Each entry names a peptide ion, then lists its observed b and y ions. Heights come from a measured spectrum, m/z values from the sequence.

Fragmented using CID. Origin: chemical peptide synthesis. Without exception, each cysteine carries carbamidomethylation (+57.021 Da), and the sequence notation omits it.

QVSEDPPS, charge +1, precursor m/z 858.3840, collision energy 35
753.34 [2] "b7"
656.29 [9] "b6"
631.26 [14] "y6"
559.24 [42] "b5"
544.22 [2] "y5"
444.21 [2] "b4"
415.18 [9] "y4"
300.16 [100] "y3"

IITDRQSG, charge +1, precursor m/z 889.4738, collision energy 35
814.44 [12] "b7"
776.39 [4] "y7"
727.41 [12] "b6"
663.31 [6] "y6"
599.35 [59] "b5"
562.26 [6] "y5"
447.23 [100] "y4"
443.25 [2] "b4"
328.22 [2] "b3"

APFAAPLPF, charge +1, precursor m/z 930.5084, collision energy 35
765.43 [7] "b8"
762.42 [3] "y7"
668.38 [100] "b7"
615.35 [4] "y6"
555.29 [8] "b6"
544.31 [10] "y5"
473.28 [40] "y4"
458.24 [31] "b5"
387.20 [14] "b4"
376.22 [2] "y3"
316.17 [12] "b3"
263.14 [10] "y2"

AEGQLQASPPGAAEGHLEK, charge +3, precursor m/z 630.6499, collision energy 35
1192.60 [1] "y12"
1107.54 [3] "b12"
1105.56 [7] "y11"
1008.51 [9] "y10"
911.46 [4] "y9"
872.42 [6] "b18(2+)"
854.44 [2] "y8"
845.43 [72] "y17(2+)"
816.92 [7] "y16(2+)"
807.90 [3] "b17(2+)"
785.38 [13] "b8"
783.40 [6] "y7"
752.89 [76] "y15(2+)"
751.36 [3] "b16(2+)"
712.36 [5] "y6"
698.35 [10] "b7"
696.35 [59] "y14(2+)"
596.80 [31] "y12(2+)"
583.32 [7] "y5"
553.29 [100] "y11(2+)"
526.30 [2] "y4"
504.76 [6] "y10(2+)"
499.25 [17] "b5"
427.72 [2] "y8(2+)"
392.20 [2] "y7(2+)"
389.24 [1] "y3"
386.17 [7] "b4"
276.16 [1] "y2"
258.11 [3] "b3"
201.09 [7] "b2"

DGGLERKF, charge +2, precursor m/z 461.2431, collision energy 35
756.40 [8] "b7"
749.43 [1] "y6"
692.41 [3] "y5"
628.30 [3] "b6"
579.32 [15] "y4"
472.20 [1] "b5"
450.28 [15] "y3"
403.73 [100] "y7(2+)"
378.70 [7] "b7(2+)"
375.22 [14] "y6(2+)"
346.71 [7] "y5(2+)"
343.16 [4] "b4"
314.66 [5] "b6(2+)"
294.18 [2] "y2"
230.08 [9] "b3"
173.06 [4] "b2"
166.09 [7] "y1"